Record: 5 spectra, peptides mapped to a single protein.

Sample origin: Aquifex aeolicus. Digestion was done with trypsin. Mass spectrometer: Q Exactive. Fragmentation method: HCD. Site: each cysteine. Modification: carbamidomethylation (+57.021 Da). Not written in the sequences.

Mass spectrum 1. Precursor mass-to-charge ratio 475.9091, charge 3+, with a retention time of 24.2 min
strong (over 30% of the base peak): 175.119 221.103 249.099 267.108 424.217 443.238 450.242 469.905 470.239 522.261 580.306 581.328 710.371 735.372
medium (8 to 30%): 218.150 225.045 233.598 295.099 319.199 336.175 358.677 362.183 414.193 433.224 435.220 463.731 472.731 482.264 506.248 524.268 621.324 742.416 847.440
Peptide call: EHLAQHEVYTAK (0.99)
Interpreted peaks:
- 218.150: y_2
- 249.099: b_2-H2O
- 267.108: b_2
- 319.199: y_3
- 358.677: b_6^2
- 362.183: b_3-H2O
- 414.193: b_7-H2O^2
- 424.217: y_7^2
- 433.224: b_4-H2O
- 435.220: int(VYTA)
- 450.242: int(HLAQ)
- 463.731: b_8-H2O^2
- 469.905: parent-H2O^3
- 470.239: parent-NH3^3
- 472.731: b_8^2
- 482.264: y_4
- 580.306: y_10^2
- 581.328: y_5
- 710.371: y_6
- 847.440: y_7

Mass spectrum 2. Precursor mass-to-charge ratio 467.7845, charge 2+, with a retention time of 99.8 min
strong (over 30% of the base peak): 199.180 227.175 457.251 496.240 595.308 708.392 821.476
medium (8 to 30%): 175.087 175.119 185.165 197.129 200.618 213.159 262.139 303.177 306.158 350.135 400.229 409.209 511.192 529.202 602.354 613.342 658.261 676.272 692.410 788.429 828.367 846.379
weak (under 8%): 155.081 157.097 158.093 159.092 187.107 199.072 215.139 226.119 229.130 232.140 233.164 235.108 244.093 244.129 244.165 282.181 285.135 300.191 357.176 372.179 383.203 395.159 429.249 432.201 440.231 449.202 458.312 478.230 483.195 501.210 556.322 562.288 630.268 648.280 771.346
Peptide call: ILIVSFDK (0.99)
Interpreted peaks:
- 185.165: int(IV-CO)
- 187.107: int(VS)
- 199.180: a_2
- 213.159: int(IV)
- 227.175: b_2
- 235.108: int(SF)
- 244.129: y_2-H2O
- 262.139: y_2
- 282.181: int(IVS-H2O)
- 300.191: int(IVS)
- 350.135: int(SFD)
- 409.209: y_3
- 449.202: int(VSFD)
- 478.230: y_4-H2O
- 496.240: y_4
- 595.308: y_5
- 708.392: y_6
- 821.476: y_7
Probable second peptide in the scan: EDFHFIGVGPAGR (3+, m/z 467.90): y_1 175.119, y_2 232.140, y_3 303.177, y_4 400.229, y_5 457.251, b_4 529.202, y_6 556.322, y_7 613.342, b_5 676.272, b_7 846.379

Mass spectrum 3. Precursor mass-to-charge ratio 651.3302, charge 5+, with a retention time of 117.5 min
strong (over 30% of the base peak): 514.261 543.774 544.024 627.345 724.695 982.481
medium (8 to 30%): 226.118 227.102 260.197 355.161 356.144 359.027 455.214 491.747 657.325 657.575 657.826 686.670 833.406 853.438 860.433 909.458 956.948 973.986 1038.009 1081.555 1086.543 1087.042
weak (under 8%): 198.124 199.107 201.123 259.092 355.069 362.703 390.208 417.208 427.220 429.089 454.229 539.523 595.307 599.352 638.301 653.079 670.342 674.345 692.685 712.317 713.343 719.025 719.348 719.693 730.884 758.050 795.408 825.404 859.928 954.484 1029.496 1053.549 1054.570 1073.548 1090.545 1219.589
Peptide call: VREEIPEEVPQEVEEIKEEKPEMSEIK (0.99)
Interpreted peaks:
- 198.124: int(PQ-CO)
- 199.107: int(PE-CO)
- 226.118: int(PQ)
- 227.102: int(PE)
- 259.092: int(EE)
- 260.197: y_2
- 355.161: int(PQE)
- 356.144: int(PEE)
- 362.703: b_6^2
- 417.208: y_7^2
- 427.220: b_7^2
- 454.229: int(EVPQ)
- 455.214: int(PEEV)
- 491.747: b_8^2
- 514.261: b_4
- 599.352: a_5
- 627.345: b_5
- 674.345: y_11^2
- 712.317: int(PQEVEE)
- 724.695: y_18^3
- 730.884: y_12^2
- 795.408: y_13^2
- 833.406: y_7
- 853.438: b_7
- 859.928: y_14^2
- 860.433: y_14^2+i
- 909.458: y_15^2
- 954.484: a_8
- 973.986: y_16^2
- 982.481: b_8
- 1029.496: y_17-NH3^2
- 1038.009: y_17^2
- 1081.555: b_9
- 1086.543: y_18^2
- 1087.042: y_18^2+i
- 1090.545: y_9
- 1219.589: y_10

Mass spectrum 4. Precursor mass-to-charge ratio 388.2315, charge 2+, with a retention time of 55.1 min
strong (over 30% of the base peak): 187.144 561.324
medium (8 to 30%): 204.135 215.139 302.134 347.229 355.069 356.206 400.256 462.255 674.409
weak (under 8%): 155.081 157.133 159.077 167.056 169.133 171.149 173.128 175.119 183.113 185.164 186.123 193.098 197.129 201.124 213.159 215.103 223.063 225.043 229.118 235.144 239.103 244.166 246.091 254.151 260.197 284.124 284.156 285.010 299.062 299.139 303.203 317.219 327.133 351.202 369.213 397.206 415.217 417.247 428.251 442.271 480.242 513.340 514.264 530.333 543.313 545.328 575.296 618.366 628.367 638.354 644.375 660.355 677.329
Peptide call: TLVDSLK (0.99)
Interpreted peaks:
- 173.128: int(SL-CO)
- 183.113: int(SL-H2O)
- 185.164: int(LV-CO)
- 187.144: a_2
- 197.129: b_2-H2O
- 201.124: int(SL)
- 213.159: int(LV)
- 215.103: int(VD)
- 215.139: b_2
- 260.197: y_2
- 284.124: int(VDS-H2O)
- 302.134: int(VDS)
- 347.229: y_3
- 415.217: int(LVDS)
- 462.255: y_4
- 543.313: y_5-H2O
- 561.324: y_5
- 674.409: y_6

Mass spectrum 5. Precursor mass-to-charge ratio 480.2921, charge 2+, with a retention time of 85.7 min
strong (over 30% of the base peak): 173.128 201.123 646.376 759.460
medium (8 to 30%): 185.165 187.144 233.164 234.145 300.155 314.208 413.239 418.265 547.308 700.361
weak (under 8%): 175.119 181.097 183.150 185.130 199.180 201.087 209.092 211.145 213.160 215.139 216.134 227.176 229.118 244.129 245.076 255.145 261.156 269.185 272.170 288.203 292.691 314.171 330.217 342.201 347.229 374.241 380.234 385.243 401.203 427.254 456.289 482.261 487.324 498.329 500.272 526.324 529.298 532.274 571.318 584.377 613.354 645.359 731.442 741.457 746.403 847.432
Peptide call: SLLVEAISK (0.99)
Interpreted peaks:
- 173.128: a_2
- 185.130: int(AI)
- 185.165: int(LV-CO)
- 199.180: int(LL-CO)
- 201.087: int(EA)
- 201.123: b_2
- 213.160: int(LV)
- 216.134: y_2-H2O
- 227.176: int(LL)
- 229.118: int(VE)
- 234.145: y_2
- 300.155: int(VEA)
- 314.171: int(EAI)
- 314.208: b_3
- 342.201: int(LVE)
- 347.229: y_3
- 380.234: y_7^2
- 401.203: int(EAIS)
- 413.239: int(LVEA)
- 418.265: y_4
- 529.298: y_5-H2O
- 547.308: y_5
- 613.354: b_6
- 646.376: y_6
- 741.457: y_7-H2O
- 759.460: y_7
Probable second peptide in the scan: LFEDIAPR (2+, m/z 480.76): y_1 175.119, y_2 272.170, y_4 456.289, y_5 571.318, y_6 700.361, y_7 847.432

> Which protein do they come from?
Uncharacterized protein aq_1873 (aq_1873, O67720).

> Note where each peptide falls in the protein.
ILIVSFDK (3-10), TLVDSLK (11-17), EHLAQHEVYTAK (18-29), VREEIPEEVPQEVEEIKEEKPEMSEIK (283-309), SLLVEAISK (340-348).

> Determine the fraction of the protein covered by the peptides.
A total of 63 of 407 residues (15%).